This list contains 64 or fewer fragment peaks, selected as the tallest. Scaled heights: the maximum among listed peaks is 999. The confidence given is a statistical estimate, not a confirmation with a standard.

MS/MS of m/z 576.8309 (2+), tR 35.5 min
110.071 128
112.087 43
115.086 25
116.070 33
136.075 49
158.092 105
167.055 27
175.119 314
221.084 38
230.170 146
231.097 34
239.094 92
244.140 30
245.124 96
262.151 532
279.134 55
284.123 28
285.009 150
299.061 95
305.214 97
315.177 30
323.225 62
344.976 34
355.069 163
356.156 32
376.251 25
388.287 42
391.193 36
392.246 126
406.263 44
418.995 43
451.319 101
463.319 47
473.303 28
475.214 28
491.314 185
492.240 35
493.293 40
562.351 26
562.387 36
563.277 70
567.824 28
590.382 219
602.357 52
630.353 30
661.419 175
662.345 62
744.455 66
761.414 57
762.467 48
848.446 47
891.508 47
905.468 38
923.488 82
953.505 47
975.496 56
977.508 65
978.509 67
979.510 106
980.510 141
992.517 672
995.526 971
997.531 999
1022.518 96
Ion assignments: 175.119 y1, 262.151 y2, 391.193 y3, 492.240 y4, 563.277 y5, 662.345 y6, 761.414 y7, 392.246 b1, 491.314 b2, 590.382 b3, 661.419 b4, 762.467 b5, 891.508 b6, 158.092 y1-NH3, 244.140 y2-H2O, 245.124 y2-NH3, 475.214 y4-NH3, 473.303 b2-H2O, 744.455 b5-H2O, 463.319 a2, 562.387 a3, 567.824 prec-H2O++, 112.087 imm R-NH3, 305.214 tag ion
Candidates, best first:
  [TMTpro]-SVVATESR (0.99)
Modified residues: a TMTpro tag on the N-terminus
Elemental formula: C42[13C]7H86N12[15N]2O17
Monoisotopic mass: 1151.6471 Da
Mass error: +0.1 ppm
Cleavages seen: 7 of 7
Protein's organism: Mus musculus
Stretches of unproven order: none

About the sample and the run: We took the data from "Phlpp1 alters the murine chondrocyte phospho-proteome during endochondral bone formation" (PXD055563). The origin of the sample is Mus musculus. Experimental condition: material: chondrocytes; extract: total protein (unenriched); fraction: 09. The digest was prepared with trypsin. Measurements were performed with Orbitrap Fusion Lumos as the instrument.